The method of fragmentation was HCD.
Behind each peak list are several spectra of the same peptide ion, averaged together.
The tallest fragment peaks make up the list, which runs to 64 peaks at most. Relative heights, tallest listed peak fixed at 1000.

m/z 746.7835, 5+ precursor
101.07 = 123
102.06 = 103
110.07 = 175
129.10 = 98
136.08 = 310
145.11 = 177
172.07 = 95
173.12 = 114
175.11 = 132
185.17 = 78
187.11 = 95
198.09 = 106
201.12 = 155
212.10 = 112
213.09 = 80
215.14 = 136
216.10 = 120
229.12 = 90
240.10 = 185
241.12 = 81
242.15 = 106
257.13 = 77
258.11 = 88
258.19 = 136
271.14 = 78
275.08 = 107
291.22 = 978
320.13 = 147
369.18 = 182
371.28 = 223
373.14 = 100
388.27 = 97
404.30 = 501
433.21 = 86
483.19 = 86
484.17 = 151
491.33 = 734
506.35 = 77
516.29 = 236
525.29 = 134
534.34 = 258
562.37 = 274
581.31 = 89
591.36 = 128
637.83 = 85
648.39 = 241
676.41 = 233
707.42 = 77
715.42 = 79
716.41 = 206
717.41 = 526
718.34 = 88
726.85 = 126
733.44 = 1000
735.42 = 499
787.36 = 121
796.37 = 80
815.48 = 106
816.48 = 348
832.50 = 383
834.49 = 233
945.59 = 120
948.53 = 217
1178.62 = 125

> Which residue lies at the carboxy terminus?
It is lysine (K).

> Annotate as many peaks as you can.
| m/z | ion |
|---|---|
| 291.22 | y1 +K(itraq4) |
| 404.30 | y2 +L |
| 491.33 | y3 +S |
| 562.37 | y4 +A |
| 676.41 | y5 +N |
| 733.44 | y6 +G |
| 832.50 | y7 +V |
| 945.59 | y8 +L |
| 258.19 | b1 +(itraq4)-I |
| 371.28 | b2 +L |
| 534.34 | b3 +Y |
| 591.36 | b4 +G |
| 648.39 | b5 +G |
| 735.42 | b6 +S |
| 834.49 | b7 +V |
| 948.53 | b8 +N |
| 1178.62 | b10 +TE |
| 715.42 | y6-H2O |
| 716.41 | y6-NH3 |
| 815.48 | y7-NH3 |
| 717.41 | b6-H2O |
| 816.48 | b7-H2O |
| 506.35 | a3 |
| 707.42 | a6 |
| 172.07 | internal GN |
| 187.11 | internal SV |
| 198.09 | internal NT-H2O |
| 201.12 | internal SL |
| 216.10 | internal NT |
| 229.12 | internal DI |
| 240.10 | internal QE-H2O |
| 242.15 | internal IQ |
| 257.13 | internal QQ |
| 258.11 | internal QE |
| 271.14 | internal VGN |
| 275.08 | internal NC(cam) |
| 320.13 | internal DGF |
| 373.14 | internal QED |
| 433.21 | internal IDGF |
| 101.07 | immonium Q |
| 102.06 | immonium E |
| 136.08 | immonium Y |
| 145.11 | cleaved tag |

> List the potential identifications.
(itraq4)-ILYGGSVNTENC(cam)SSLIQQEDIDGFLVGNASLK(itraq4) (0.99)

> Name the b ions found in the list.
b1, b2, b3, b4, b5, b6, b7, b8 and b10.

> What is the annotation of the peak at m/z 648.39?
Ion b5 is the peak at m/z 648.39: the first 5 residues (ILYGG), charge 1+.

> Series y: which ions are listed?
y1, y2, y3, y4, y5, y6, y7 and y8.

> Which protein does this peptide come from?
Triosephosphate isomerase (TPI, Q7KQM0), residues 206 to 237.